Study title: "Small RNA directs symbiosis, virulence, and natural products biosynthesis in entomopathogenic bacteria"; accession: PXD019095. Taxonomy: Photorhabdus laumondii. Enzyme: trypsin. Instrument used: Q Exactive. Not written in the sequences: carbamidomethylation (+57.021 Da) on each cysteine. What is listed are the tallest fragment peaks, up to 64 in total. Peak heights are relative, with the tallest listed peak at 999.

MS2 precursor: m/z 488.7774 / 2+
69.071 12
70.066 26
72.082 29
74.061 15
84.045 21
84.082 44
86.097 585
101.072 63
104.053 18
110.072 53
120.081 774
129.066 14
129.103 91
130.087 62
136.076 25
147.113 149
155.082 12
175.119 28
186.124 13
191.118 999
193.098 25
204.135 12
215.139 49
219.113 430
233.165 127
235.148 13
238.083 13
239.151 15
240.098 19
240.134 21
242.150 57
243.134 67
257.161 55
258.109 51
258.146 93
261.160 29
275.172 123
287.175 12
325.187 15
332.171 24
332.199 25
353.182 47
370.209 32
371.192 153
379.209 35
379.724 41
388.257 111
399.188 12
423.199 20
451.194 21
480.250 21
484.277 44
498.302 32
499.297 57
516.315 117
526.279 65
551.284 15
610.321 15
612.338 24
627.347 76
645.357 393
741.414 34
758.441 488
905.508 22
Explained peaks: y1 147.113; y2 275.172; y3 388.257; y4 516.315; y5 645.357; y6 758.441; y6++ 379.724; y7 905.508; b2 219.113; b3 332.199; y1-H2O 129.103; y1-NH3 130.087; y2-H2O 257.161; y2-NH3 258.146; y4-H2O 498.302; y5-H2O 627.347; y6-NH3 741.414; a2 191.118; internal IE-CO 215.139; internal FI-CO 233.165; internal EQ-H2O 240.098; internal QL 242.150; internal IE 243.134; internal EQ 258.109; internal FI 261.160; internal IEQ-H2O 353.182; internal QLQ 370.209; internal IEQ 371.192; internal IEQL 484.277; imm(E-H2O) 84.045; imm(K-NH3) 84.082; imm(L/I) 86.097; imm(Q) 101.072; imm(F) 120.081
Putative peptide: AFIEQLQK [0.99]
Modified residues: none
Calculated monoisotopic mass: 975.5389 Da
Explained intensity: 89%
Cleavages seen: 7 of 7
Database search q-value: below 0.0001
From protein: Transketolase (tkt, A0A6L9JJE9)
Protein positions: 343-350
Species: Photorhabdus laumondii
Residues whose order the peaks leave open: none